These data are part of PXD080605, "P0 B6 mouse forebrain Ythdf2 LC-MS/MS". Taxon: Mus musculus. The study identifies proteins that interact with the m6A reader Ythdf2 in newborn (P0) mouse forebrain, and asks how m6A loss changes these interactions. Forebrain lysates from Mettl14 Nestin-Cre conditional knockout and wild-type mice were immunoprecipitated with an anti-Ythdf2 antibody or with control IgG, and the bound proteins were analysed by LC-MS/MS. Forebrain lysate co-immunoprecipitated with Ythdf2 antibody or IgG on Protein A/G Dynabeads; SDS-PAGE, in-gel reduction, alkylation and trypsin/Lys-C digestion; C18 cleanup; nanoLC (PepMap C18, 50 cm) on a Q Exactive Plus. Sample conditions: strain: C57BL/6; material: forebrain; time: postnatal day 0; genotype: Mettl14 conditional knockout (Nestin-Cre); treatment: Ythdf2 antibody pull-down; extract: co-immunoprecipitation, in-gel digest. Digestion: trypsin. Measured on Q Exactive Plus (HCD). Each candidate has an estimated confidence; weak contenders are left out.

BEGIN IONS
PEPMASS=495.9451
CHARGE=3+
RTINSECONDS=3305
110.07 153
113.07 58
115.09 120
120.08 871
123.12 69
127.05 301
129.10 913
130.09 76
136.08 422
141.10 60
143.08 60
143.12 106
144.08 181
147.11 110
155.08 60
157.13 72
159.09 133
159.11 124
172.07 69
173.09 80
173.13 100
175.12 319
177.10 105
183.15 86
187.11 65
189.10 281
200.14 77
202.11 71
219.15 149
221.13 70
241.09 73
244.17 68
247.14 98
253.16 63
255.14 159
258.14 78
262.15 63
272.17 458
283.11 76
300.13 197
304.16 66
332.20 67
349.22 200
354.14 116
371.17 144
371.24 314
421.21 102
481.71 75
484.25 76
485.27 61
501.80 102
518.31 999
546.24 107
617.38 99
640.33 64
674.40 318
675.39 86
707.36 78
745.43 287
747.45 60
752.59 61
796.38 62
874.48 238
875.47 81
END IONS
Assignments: y(1) at 175.12, y(2) at 272.17, y(3) at 371.24, y(4) at 518.31, y(5) at 617.38, y(6) at 674.40, y(7) at 745.43, y(8) at 874.48, y(9)++ at 501.80, b(1) at 172.07, b(2) at 300.13, b(3) at 371.17, b(4) at 484.25, y(2)-NH3 at 255.14, b(2)-NH3 at 283.11, b(3)-NH3 at 354.14, a(1) at 144.08, internal VF-CO at 219.15, internal VF at 247.14, internal KE at 258.14, internal GVF at 304.16, immonium F at 120.08
Sequence: (cam)-NQALKEAGVFVPR
Chance of being right: 0.90
Modifications: carbamidomethylation on the N-terminus
Molecular formula: C66H108N20O19
Error: +2.4 ppm
Backbone bonds with an ion: 12 of 12
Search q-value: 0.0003
Species: Mus musculus